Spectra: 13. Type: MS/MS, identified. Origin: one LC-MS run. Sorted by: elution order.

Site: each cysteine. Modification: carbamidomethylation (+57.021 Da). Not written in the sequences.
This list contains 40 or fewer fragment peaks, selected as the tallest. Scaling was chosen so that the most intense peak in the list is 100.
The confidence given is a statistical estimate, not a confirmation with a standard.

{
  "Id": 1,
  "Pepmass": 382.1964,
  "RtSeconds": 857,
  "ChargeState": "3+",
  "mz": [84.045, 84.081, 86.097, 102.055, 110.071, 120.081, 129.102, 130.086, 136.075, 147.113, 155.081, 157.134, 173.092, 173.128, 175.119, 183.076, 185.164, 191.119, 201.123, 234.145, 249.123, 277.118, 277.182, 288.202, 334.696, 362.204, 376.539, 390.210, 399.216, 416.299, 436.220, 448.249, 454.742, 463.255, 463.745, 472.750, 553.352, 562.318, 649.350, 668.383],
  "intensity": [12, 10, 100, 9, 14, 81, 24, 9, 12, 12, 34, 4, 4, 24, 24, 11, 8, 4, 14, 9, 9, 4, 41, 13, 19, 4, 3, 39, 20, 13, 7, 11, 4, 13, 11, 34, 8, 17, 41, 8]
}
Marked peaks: y1 (175.12) | y2 (288.20) | y3 (416.30) | y4 (553.35) | y4++ (277.18) | y5 (668.38) | y5++ (334.70) | y6++ (399.22) | y7++ (472.75) | y6-H2O++ (390.21) | y7-H2O++ (463.75) | b2-H2O (183.08) | a1 (102.06) | a2 (173.09) | int(FE-CO) (249.12) | int(FE) (277.12) | immonium E-H2O (84.05) | immonium K-NH3 (84.08) | immonium L/I (86.10) | immonium H (110.07) | immonium F (120.08)
Peptide candidates:
* EAFEDHKLR [0.99]
Monoisotopic mass: 1143.5673 Da
Bond coverage: 7 of 8
Residues the ladder does not order: E1-A2

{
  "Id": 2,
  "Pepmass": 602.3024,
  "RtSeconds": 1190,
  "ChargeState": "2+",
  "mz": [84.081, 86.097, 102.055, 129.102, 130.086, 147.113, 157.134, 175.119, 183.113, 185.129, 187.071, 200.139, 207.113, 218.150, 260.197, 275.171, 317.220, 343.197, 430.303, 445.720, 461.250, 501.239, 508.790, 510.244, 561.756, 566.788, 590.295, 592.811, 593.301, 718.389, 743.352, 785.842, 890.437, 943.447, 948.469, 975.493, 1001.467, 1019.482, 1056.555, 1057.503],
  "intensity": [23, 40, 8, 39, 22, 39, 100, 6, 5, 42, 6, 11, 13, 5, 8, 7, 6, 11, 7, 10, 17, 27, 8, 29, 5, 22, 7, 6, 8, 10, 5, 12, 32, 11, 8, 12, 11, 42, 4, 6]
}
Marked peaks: y1 (147.11) | y2 (218.15) | y3 (275.17) | y4 (461.25) | y5 (590.30) | y6 (718.39) | y8 (890.44) | y8++ (445.72) | y9 (1019.48) | y9++ (510.24) | y10++ (566.79) | b2 (185.13) | b7 (743.35) | b10 (1057.50) | y1-H2O (129.10) | y1-NH3 (130.09) | y2-H2O (200.14) | y9-H2O (1001.47) | y9-H2O++ (501.24) | a2 (157.13) | precursor-H2O++ (593.30) | int(EG) (187.07) | immonium K-NH3 (84.08) | immonium L/I (86.10) | immonium E (102.06)
Peptide candidates:
* ALEGDKEWGAK [0.99]
Monoisotopic mass: 1202.5932 Da
Bond coverage: 9 of 10
Residues the ladder does not order: G4-D5

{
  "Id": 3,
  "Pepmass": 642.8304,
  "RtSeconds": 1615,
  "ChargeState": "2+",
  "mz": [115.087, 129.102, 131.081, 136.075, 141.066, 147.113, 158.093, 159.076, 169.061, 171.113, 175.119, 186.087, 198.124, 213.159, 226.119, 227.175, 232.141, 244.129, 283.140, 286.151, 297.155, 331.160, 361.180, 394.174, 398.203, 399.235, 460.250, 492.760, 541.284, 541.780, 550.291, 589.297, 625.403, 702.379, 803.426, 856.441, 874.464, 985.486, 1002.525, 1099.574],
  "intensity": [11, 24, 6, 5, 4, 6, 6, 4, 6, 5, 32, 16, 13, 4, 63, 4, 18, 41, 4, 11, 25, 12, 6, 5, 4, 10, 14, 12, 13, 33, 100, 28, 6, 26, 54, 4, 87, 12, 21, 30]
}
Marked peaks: y1 (175.12) | y2 (232.14) | y3 (361.18) | y4 (460.25) | y5 (589.30) | y6 (702.38) | y7 (803.43) | y8 (874.46) | y9 (1002.53) | y10 (1099.57) | y10++ (550.29) | b2 (186.09) | b3 (283.14) | y9-NH3 (985.49) | y9-H2O++ (492.76) | y10-H2O++ (541.28) | y10-NH3++ (541.78) | b2-NH3 (169.06) | b4-NH3 (394.17) | a2 (158.09) | int(PQ-CO) (198.12) | int(PQ) (226.12) | int(PQA) (297.16) | int(PQAT) (398.20)
Peptide candidates:
* ANPQATIEVEGR [0.99]
Monoisotopic mass: 1283.6470 Da
Bond coverage: 10 of 11
Residues the ladder does not order: A1-N2

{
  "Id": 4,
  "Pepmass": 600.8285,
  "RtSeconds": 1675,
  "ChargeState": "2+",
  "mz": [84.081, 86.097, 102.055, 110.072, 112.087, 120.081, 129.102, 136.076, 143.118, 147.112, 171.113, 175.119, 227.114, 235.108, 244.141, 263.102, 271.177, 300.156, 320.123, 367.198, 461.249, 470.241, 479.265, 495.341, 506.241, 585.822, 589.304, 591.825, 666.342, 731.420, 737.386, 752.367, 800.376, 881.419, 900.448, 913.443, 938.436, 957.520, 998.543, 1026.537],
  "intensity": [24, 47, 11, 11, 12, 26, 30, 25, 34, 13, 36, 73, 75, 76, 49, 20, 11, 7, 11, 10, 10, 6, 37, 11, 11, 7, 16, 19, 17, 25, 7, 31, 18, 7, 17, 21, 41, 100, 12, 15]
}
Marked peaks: y1 (175.12) | y7 (731.42) | y9 (957.52) | y9++ (479.27) | b2 (244.14) | b4 (470.24) | b8 (800.38) | b9 (913.44) | b10 (1026.54) | y2-NH3 (271.18) | b2-NH3 (227.11) | a10 (998.54) | precursor-H2O++ (591.83) | immonium L/I (86.10) | immonium E (102.06) | immonium R-NH3 (112.09)
Peptide candidates:
* SRPEAGAMLLR [0.99]
Monoisotopic mass: 1199.6445 Da
Bond coverage: 5 of 10
Residues the ladder does not order: S1-R2, P3-E4, A5-M8

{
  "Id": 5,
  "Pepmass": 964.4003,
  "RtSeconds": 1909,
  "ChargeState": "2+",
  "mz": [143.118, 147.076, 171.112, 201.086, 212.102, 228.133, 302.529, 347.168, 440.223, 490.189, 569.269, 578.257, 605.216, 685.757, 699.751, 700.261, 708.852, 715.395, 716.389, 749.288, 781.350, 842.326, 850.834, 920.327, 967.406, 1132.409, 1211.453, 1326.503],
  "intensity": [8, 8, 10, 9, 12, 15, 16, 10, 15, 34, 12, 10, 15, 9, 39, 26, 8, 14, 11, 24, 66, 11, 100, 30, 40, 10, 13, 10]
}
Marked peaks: y1 (147.08) | y4 (440.22) | y5 (569.27) | y7 (781.35) | y9 (967.41) | y12 (1326.50) | y16++ (850.83) | b2 (228.13) | y16-NH3++ (842.33) | int(NP) (212.10) | int(PGGYD) (490.19) | int(PDEHV) (578.26) | int(PGGYDD) (605.22)
Peptide candidates:
* LNPGGYDDEGEPDEHVGQ [0.90]
Monoisotopic mass: 1926.7868 Da
Bond coverage: 7 of 17
Residues the ladder does not order: L1-N2, P3-Y6, D7-E9, G10-E11, P12-D13, H15-G17

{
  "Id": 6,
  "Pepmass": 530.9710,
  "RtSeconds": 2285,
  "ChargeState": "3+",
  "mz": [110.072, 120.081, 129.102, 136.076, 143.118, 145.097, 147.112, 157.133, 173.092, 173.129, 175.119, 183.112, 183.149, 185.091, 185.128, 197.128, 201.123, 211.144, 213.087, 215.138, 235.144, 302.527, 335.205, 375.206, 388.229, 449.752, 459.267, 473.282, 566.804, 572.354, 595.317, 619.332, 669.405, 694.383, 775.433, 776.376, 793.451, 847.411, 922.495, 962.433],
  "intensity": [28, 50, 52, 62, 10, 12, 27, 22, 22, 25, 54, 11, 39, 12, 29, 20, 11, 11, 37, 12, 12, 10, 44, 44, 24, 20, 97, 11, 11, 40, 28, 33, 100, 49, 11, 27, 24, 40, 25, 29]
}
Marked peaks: y1 (175.12) | y3 (388.23) | y4 (459.27) | y5 (572.35) | y6 (669.41) | y6++ (335.21) | b6 (595.32) | b7 (694.38) | b8 (793.45) | b9 (922.50) | b8-H2O (775.43) | int(IA-CO) (157.13) | int(LS-CO) (173.13) | int(LS-H2O) (183.11) | int(PI-CO) (183.15) | int(IA) (185.13) | int(TL-H2O) (197.13) | int(LS) (201.12) | int(PI) (211.14) | int(TL) (215.14) | immonium H (110.07)
Peptide candidates:
* GTLSHVVVEPIAVNR [0.99]
Monoisotopic mass: 1589.8889 Da
Bond coverage: 8 of 14
Residues the ladder does not order: G1-V6, V13-N14

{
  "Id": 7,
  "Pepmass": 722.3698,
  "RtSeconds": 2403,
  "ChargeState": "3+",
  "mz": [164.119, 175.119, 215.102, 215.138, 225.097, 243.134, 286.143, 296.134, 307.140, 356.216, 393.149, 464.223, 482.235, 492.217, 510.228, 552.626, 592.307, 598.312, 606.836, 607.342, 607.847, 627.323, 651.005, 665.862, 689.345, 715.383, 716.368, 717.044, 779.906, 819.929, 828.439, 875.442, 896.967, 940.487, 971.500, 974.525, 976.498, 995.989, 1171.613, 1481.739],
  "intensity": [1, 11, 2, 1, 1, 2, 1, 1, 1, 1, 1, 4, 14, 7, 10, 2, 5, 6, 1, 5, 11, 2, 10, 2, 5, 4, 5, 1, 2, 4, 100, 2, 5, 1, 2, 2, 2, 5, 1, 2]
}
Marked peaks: y1 (175.12) | y13++ (665.86) | y14++ (715.38) | y15++ (779.91) | y16++ (828.44) | y17++ (896.97) | y18++ (940.49) | y18+++ (627.32) | y19+++ (651.01) | b2 (215.10) | b3 (286.14) | b5 (510.23) | b14++ (689.35) | b20++ (995.99) | y9-NH3 (971.50) | y11-NH3 (1171.61) | y16-NH3++ (819.93) | b5-H2O (492.22) | a5 (482.24) | precursor-H2O+++ (716.37) | int(SH) (225.10) | int(ASH) (296.13)
Peptide candidates:
* VDASHPEVAATVAEATGRLDR [0.90]
Monoisotopic mass: 2164.0873 Da
Bond coverage: 9 of 20
Residues the ladder does not order: V1-D2, A9-E14, A15-D20

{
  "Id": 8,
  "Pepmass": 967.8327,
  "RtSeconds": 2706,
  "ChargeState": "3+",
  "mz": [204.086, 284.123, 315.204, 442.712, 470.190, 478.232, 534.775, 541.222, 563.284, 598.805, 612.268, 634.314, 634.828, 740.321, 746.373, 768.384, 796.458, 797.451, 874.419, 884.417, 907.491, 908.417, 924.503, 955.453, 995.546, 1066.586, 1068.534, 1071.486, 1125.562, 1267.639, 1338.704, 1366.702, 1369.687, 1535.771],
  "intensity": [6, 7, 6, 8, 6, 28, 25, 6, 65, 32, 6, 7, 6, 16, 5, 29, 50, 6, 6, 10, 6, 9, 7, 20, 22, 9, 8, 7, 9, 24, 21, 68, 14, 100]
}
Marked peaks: y3 (315.20) | y8 (796.46) | y9 (924.50) | y10 (995.55) | y11 (1066.59) | y16 (1535.77) | y16++ (768.38) | b9 (884.42) | b9++ (442.71) | b10 (955.45) | b10++ (478.23) | b11 (1068.53) | b11++ (534.78) | b12 (1125.56) | b12++ (563.28) | b13++ (598.81) | b14 (1267.64) | b14++ (634.31) | b15 (1366.70) | y9-NH3 (907.49) | b19-NH3++ (874.42) | b30-NH3++ (1369.69) | a15 (1338.70) | int(PAD) (284.12) | int(PADDA) (470.19) | int(PADDAA) (541.22)
Peptide candidates:
* RAAAEAAQDALGAAVPADDAAAQPAIAEAPK [0.90]
Monoisotopic mass: 2900.4628 Da
Bond coverage: 12 of 30
Residues the ladder does not order: R1-D9, P16-A20, P24-E28, A29-K31

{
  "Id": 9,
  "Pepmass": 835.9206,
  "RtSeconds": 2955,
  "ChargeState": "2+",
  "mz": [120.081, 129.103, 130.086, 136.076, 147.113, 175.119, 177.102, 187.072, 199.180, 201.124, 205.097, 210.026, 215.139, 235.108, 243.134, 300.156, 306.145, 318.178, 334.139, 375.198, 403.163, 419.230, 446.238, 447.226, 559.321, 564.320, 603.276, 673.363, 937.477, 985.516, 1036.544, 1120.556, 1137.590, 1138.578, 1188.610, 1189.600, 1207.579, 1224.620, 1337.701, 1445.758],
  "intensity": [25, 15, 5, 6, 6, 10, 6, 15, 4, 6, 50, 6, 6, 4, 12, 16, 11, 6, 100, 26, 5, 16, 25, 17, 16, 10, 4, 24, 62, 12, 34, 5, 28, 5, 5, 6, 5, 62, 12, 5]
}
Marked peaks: y1 (147.11) | y3 (318.18) | y4 (375.20) | y5 (446.24) | y6 (559.32) | y7 (673.36) | y9 (937.48) | y10 (1036.54) | y11 (1137.59) | y12 (1224.62) | y13 (1337.70) | b2 (205.10) | b3 (334.14) | b4 (447.23) | y1-H2O (129.10) | y1-NH3 (130.09) | y11-NH3 (1120.56) | a2 (177.10) | a3 (306.15) | a4 (419.23) | int(GE) (187.07) | int(IS) (201.12) | int(EI-CO) (215.14) | int(EI) (243.13) | int(GEI) (300.16) | immonium F (120.08) | immonium Y (136.08)
Peptide candidates:
* FGEISTVTYNLAGNGK [0.99]
Monoisotopic mass: 1669.8312 Da
Bond coverage: 12 of 15
Residues the ladder does not order: F1-G2, T8-Y9, N14-G15

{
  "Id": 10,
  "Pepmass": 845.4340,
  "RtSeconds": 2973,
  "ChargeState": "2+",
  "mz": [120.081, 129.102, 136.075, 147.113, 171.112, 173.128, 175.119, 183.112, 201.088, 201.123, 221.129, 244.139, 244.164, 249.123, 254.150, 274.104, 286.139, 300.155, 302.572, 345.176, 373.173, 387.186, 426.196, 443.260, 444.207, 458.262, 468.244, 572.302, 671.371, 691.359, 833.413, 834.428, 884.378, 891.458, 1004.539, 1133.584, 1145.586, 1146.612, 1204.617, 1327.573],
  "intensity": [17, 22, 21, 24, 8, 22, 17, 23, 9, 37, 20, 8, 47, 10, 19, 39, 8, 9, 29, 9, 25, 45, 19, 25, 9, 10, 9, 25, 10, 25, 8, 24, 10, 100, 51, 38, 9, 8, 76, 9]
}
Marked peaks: y1 (147.11) | y2 (244.16) | y4 (443.26) | y5 (572.30) | y6 (671.37) | y7 (834.43) | y8 (891.46) | y9 (1004.54) | y10 (1133.58) | y11 (1204.62) | b2 (201.12) | b4 (387.19) | y1-H2O (129.10) | b2-H2O (183.11) | b3-H2O (254.15) | b5-H2O (468.24) | a2 (173.13) | int(VA) (171.11) | int(AE) (201.09) | int(SAD) (274.10) | int(ADV) (286.14) | int(VAE) (300.16) | int(SADV) (373.17) | int(EAQP) (426.20) | immonium Y (136.08)
Peptide candidates:
* LSADVAELGYVEAQPK [0.90]
Monoisotopic mass: 1688.8621 Da
Bond coverage: 12 of 15
Residues the ladder does not order: L1-S2, A3-D4, A13-Q14

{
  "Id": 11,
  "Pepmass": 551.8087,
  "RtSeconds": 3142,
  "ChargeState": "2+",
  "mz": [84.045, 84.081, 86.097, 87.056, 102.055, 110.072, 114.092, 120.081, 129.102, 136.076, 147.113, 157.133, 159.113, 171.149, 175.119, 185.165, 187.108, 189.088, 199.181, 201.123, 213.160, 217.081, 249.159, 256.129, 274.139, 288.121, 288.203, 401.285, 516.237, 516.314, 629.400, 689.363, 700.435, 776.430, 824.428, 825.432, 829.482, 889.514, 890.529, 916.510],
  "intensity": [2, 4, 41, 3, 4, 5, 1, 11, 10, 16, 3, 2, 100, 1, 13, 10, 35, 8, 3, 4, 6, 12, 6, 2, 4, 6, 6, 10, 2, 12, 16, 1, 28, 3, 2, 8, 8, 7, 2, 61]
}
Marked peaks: y1 (175.12) | y2 (288.20) | y3 (401.29) | y4 (516.31) | y5 (629.40) | y6 (700.44) | y7 (829.48) | y8 (916.51) | b2 (187.11) | b3 (274.14) | b3-H2O (256.13) | a2 (159.11) | int(SE-CO) (189.09) | int(SE) (217.08) | int(SEA) (288.12) | immonium E-H2O (84.05) | immonium L/I (86.10) | immonium E (102.06)
Peptide candidates:
* SVSEALDILR [0.99]
Monoisotopic mass: 1101.6030 Da
Bond coverage: 8 of 9
Residues the ladder does not order: S1-V2

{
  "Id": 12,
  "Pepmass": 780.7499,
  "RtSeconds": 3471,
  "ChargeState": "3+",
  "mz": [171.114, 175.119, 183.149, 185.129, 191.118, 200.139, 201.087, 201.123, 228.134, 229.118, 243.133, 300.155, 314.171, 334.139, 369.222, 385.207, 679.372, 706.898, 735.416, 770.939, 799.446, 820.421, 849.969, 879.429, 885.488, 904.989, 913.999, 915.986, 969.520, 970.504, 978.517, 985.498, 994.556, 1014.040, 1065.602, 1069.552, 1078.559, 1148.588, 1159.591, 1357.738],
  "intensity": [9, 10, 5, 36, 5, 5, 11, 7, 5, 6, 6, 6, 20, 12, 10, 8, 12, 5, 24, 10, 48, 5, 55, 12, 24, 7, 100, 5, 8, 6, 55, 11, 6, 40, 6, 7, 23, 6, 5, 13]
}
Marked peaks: y1 (175.12) | y3 (369.22) | y13++ (706.90) | y14++ (735.42) | y15++ (770.94) | y16++ (799.45) | y17++ (849.97) | y18++ (885.49) | y19++ (914.00) | y20++ (978.52) | y21++ (1014.04) | y22++ (1078.56) | b2 (185.13) | b3 (314.17) | b4 (385.21) | y19-H2O++ (904.99) | y20-H2O++ (969.52) | y22-H2O++ (1069.55) | int(EA) (201.09) | int(LE) (243.13)
Peptide candidates:
* ALEAEGATGAGTLAEFAAALRPPR [0.99]
Monoisotopic mass: 2339.2234 Da
Bond coverage: 12 of 23
Residues the ladder does not order: A1-L2, T12-R21

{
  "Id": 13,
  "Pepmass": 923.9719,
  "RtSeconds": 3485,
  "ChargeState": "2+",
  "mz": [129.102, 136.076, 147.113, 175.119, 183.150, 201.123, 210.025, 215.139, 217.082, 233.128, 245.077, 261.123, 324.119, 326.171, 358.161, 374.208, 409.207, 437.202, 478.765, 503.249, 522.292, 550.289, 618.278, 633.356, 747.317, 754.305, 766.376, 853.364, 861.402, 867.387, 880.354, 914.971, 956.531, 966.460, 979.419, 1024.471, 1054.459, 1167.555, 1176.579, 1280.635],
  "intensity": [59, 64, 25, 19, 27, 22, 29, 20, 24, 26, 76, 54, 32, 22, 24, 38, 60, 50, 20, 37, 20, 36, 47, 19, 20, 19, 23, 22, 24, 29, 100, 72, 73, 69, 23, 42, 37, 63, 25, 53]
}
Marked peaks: y1 (147.11) | y9 (1054.46) | y10 (1167.56) | y11 (1280.64) | y1-H2O (129.10) | y2-NH3 (201.12) | b3-NH3 (324.12) | b4-NH3 (437.20) | b5-NH3 (550.29) | precursor-H2O++ (914.97) | int(PDL) (326.17) | immonium Y (136.08)
Peptide candidates:
* QPDLILLNDDDLTYAK [0.90]
Monoisotopic mass: 1845.9360 Da
Bond coverage: 4 of 15
Residues the ladder does not order: Q1-I5, N8-A15

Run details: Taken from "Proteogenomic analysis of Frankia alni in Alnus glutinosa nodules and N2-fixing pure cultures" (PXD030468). The sample analysed here came from Frankia alni. Proteogenomic comparison of the nitrogen-fixing actinobacterium Frankia alni in symbiosis (Alnus glutinosa root nodules, 21 days after inoculation) with nitrogen-replete pure cultures grown on propionate and ammonium. Proteins were quantified by spectral counting to find those more or less abundant in nodules. Recorded for this sample: strain: ACN14a. Protein cleavage by trypsin. These spectra were measured on Q Exactive HF.